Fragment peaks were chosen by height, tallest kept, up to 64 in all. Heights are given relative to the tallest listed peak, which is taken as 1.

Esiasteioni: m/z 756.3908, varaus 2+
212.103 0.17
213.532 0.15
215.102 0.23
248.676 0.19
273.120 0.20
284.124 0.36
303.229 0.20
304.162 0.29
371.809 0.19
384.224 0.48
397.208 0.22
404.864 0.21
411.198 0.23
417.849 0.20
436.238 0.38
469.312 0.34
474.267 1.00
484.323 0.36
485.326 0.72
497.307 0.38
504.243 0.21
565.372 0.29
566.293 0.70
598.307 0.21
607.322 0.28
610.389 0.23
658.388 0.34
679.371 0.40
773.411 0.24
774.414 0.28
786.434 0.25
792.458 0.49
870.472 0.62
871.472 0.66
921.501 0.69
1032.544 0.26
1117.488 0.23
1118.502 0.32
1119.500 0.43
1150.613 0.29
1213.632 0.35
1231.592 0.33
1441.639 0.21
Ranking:
* VDFTQELIGSQFK | 99%
Chemical formula: C69H106N16O22; Calculated monoisotopic mass: 1510.7668 Da; Error: +0.2 ppm; Backbone bonds with an ion: 6 of 12; Source protein: Putative iron-sulfur protein (CTHT_0071210, G0SFK9); Protein's organism: Chaetomium thermophilum; Measured neutral mass: 1510.767 Da
Explained peaks: 566.293 is y5 | 679.371 is y6 | 792.458 is y7 | 921.501 is y8 | 1150.613 is y10 | 215.102 is b2 | 1032.544 is y9-NH3 | 273.120 is int(GSQ)

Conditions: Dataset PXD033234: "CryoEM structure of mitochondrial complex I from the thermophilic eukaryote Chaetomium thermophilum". The specimen is from Thermochaetoides thermophila. Mitochondrial complex I was purified from the thermophilic fungus Chaetomium thermophilum for a cryo-EM structure study. A single proteomic run checks the protein composition of the purified complex. Recorded for this sample: material: purified mitochondrial complex I. Protease for the digest: trypsin. Mass spectrometer Orbitrap Fusion Lumos, fragmentation HCD.